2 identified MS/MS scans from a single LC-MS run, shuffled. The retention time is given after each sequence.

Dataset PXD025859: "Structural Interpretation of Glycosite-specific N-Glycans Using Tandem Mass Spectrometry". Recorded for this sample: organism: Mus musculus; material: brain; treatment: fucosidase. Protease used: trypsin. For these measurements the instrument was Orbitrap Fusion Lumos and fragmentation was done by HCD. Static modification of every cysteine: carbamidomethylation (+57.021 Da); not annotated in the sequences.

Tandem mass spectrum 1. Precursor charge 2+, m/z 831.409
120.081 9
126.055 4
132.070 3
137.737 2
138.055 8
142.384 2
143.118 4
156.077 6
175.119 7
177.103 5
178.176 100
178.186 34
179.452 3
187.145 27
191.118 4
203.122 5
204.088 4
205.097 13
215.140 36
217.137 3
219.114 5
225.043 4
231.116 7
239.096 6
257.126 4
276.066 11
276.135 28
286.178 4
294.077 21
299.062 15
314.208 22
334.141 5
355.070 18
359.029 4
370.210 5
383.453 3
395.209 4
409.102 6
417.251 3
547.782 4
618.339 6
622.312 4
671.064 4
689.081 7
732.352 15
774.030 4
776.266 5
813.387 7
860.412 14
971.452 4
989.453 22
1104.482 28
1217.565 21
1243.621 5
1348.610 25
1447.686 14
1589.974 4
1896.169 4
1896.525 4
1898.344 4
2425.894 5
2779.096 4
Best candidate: TLVMLDEQGEQ(+0.98)LER (very likely)
Peak assignments: y1+ at 175.119, a2+ at 187.145, b2+ at 215.140, b3+ at 314.208, y3+ at 417.251, y6+ at 732.352, y7+ at 860.412, y8-H2O+ at 971.452, y8+ at 989.453, y9+ at 1104.482, y10+ at 1217.565, y11+ at 1348.610, y12+ at 1447.686
RT: 65.9 min

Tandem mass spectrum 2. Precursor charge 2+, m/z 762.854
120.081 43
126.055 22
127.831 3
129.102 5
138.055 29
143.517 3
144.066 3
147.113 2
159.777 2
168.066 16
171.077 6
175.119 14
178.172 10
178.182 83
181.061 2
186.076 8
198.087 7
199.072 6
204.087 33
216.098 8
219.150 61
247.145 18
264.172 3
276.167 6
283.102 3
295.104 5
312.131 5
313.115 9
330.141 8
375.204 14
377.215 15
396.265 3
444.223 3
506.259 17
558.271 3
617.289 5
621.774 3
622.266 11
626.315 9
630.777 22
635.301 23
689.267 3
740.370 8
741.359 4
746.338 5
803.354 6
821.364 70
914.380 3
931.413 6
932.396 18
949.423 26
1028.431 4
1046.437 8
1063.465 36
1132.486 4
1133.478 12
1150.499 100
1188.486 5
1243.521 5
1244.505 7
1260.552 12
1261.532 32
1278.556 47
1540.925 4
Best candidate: FVQSNQGEEETTR (near certain)
Peak assignments: immonium F at 120.081, y1+ at 175.119, int QS-H2O at 198.087, int QS at 216.098, a2+ at 219.150, b2+ at 247.145, y2+ at 276.167, int QSN-H2O at 312.131, int QSN at 330.141, b3+ at 375.204, y3+ at 377.215, b4-H2O+ at 444.223, y4+ at 506.259, b5-H2O+ at 558.271, y5-H2O+ at 617.289, y11-H2O++ at 630.777, y5+ at 635.301, y6-H2O+ at 746.338, y7-H2O+ at 803.354, y7+ at 821.364, y8-H2O+ at 931.413, y8-NH3+ at 932.396, y8+ at 949.423, y9-NH3+ at 1046.437, y9+ at 1063.465, y10-H2O+ at 1132.486, y10-NH3+ at 1133.478, y10+ at 1150.499, y11-H2O+ at 1260.552, y11-NH3+ at 1261.532, y11+ at 1278.556
RT: 29.6 min